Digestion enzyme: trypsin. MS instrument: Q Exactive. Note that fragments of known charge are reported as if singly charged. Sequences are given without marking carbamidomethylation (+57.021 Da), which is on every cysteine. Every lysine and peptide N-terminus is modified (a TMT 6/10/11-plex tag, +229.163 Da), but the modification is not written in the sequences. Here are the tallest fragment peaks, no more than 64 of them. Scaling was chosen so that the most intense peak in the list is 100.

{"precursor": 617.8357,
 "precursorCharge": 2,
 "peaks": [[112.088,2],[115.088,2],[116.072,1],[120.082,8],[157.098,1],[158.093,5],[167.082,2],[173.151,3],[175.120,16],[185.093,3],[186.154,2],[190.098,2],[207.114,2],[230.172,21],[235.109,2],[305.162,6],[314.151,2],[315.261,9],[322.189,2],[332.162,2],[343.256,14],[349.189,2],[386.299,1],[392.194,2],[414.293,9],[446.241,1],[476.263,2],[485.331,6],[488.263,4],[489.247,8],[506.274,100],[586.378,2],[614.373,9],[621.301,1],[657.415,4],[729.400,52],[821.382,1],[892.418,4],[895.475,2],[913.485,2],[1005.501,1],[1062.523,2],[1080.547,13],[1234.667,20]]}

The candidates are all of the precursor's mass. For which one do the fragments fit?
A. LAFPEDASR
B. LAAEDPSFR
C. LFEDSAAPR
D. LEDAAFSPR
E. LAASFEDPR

Candidate B. b and y ions with a match: 5 for A, 12 for B, 3 for C, 5 for D and 7 for E.

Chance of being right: 0.99
What each peak is: 112.09: immonium R-NH3, 120.08: immonium F, 157.10: internal-PS-CO, 158.09: y1-NH3, 167.08: internal-PS-H2O, 175.12: y1, 185.09: internal-PS, 207.11: internal-SF-CO, 230.17: whole tag, 235.11: internal-SF, 305.16: y2-NH3, 314.15: internal-PSF-H2O, 315.26: a1, 322.19: y2, 332.16: internal-PSF, 343.26: b1, 386.30: a2, 392.19: y3-NH3, 414.29: b2, 485.33: b3, 488.26: y4-H2O, 489.25: y4-NH3, 506.27: y4, 586.38: a4, 614.37: b4, 621.30: y5, 729.40: b5, 821.38: y7, 892.42: y8, 895.48: b7-H2O, 913.49: b7, 1234.67: precursor